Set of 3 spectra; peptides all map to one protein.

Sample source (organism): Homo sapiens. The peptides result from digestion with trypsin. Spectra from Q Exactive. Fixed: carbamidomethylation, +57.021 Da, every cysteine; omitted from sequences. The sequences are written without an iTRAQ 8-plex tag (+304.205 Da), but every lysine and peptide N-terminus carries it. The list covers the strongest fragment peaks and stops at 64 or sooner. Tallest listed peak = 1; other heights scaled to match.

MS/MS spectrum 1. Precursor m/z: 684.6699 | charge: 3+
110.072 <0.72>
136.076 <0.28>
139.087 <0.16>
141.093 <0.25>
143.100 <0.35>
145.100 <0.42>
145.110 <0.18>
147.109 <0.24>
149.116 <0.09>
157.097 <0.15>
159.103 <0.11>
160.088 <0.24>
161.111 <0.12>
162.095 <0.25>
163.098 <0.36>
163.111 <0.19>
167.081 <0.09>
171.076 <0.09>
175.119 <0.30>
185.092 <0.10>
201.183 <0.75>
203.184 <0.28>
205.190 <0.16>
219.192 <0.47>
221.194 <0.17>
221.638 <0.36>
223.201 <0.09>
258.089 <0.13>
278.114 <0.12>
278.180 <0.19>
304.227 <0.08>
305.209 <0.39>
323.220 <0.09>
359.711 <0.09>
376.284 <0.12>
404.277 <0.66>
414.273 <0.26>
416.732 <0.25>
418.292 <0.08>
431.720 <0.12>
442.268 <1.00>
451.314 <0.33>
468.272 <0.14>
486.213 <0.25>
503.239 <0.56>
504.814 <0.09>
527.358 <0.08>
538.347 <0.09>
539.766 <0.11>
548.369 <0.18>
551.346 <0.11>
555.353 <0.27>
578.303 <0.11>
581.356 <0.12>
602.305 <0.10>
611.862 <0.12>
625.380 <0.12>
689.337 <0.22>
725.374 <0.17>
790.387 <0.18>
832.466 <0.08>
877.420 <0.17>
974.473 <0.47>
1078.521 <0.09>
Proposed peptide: HIYNMDPSTSVPCAR
Match confidence: secure, 99%
Assignments: imm(H) = 110.072, imm(Y) = 136.076, int(PS-CO) = 157.097, int(PS-H2O) = 167.081, y(1) = 175.119, int(PS) = 185.092, b(1)++ = 221.638, int(PC) = 258.089, int(YN) = 278.114, b(2)++ = 278.180, intact tag = 305.209, b(3)++ = 359.711, a(1) = 414.273, b(4)++ = 416.732, b(1) = 442.268, y(4)-NH3 = 486.213, y(4) = 503.239, a(2) = 527.358, b(6)++ = 539.766, b(2) = 555.353, y(5) = 602.305, y(6) = 689.337, y(7) = 790.387, b(4) = 832.466, y(8) = 877.420, y(9) = 974.473, b(6) = 1078.521

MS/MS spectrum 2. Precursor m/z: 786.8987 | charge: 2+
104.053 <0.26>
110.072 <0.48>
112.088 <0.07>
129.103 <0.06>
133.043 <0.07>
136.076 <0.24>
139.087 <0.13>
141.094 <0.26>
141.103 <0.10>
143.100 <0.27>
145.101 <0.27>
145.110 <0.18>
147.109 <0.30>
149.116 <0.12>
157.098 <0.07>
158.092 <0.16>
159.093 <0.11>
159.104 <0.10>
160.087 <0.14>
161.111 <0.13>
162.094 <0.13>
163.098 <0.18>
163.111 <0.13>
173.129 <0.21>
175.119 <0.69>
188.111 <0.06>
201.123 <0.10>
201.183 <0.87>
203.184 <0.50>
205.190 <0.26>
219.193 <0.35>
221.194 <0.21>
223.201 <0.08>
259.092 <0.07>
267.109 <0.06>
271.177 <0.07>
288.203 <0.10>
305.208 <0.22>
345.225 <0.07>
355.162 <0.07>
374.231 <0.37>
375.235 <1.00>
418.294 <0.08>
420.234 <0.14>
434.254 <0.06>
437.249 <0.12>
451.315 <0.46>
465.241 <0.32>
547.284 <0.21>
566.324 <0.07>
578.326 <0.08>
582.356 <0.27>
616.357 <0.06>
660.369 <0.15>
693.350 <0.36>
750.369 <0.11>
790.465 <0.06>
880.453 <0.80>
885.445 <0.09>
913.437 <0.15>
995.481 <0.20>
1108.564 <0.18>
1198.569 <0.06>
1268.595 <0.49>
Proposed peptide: CLDGYIGDSIR
Match confidence: secure, 99%
Assignments: imm(R-NH3) = 112.088, imm(C(cam)) = 133.043, imm(Y) = 136.076, y(1)-NH3 = 158.092, y(1) = 175.119, y(2)-NH3 = 271.177, y(2) = 288.203, y(3) = 375.235, a(1) = 437.249, b(1) = 465.241, y(5) = 547.284, b(2) = 578.326, y(6) = 660.369, b(3) = 693.350, b(4) = 750.369, y(8) = 880.453, a(5) = 885.445, b(5) = 913.437, y(9) = 995.481, y(10) = 1108.564, b(8) = 1198.569

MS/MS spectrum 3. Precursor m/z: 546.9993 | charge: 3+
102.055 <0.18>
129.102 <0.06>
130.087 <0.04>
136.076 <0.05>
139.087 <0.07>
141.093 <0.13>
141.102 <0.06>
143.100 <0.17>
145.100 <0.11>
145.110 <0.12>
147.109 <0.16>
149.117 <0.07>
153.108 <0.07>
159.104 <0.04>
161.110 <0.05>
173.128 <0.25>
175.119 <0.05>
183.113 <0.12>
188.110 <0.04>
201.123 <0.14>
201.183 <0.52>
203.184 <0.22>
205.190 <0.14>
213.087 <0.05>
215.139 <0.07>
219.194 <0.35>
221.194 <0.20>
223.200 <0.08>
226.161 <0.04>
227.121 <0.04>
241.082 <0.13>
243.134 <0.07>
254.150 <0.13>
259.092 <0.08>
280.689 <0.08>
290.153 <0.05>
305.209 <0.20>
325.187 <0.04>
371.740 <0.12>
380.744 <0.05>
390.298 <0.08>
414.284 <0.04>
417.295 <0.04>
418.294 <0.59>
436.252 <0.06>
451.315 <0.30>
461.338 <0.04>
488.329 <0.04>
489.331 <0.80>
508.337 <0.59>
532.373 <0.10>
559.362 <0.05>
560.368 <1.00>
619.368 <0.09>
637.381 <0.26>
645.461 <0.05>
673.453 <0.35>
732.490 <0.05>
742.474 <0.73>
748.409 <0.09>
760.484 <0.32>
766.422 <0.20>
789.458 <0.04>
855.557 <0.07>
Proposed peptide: LAALSIEEGK
Match confidence: secure, 99%
Assignments: imm(E) = 102.055, int(LS-CO) = 173.128, int(LS-H2O) = 183.113, int(LS) = 201.123, int(IE-CO) = 215.139, y(1)++ = 226.161, int(EE-H2O) = 241.082, int(IE) = 243.134, int(EE) = 259.092, intact tag = 305.209, a(1) = 390.298, b(1) = 418.294, y(1) = 451.315, a(2) = 461.338, b(2) = 489.331, y(2) = 508.337, a(3) = 532.373, b(3) = 560.368, y(3)-H2O = 619.368, y(3) = 637.381, a(4) = 645.461, b(4) = 673.453, a(5) = 732.490, b(5)-H2O = 742.474, y(4)-H2O = 748.409, b(5) = 760.484, y(4) = 766.422, b(6)-H2O = 855.557

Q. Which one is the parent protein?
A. Laminin subunit alpha-4 (LAMA4, Q16363).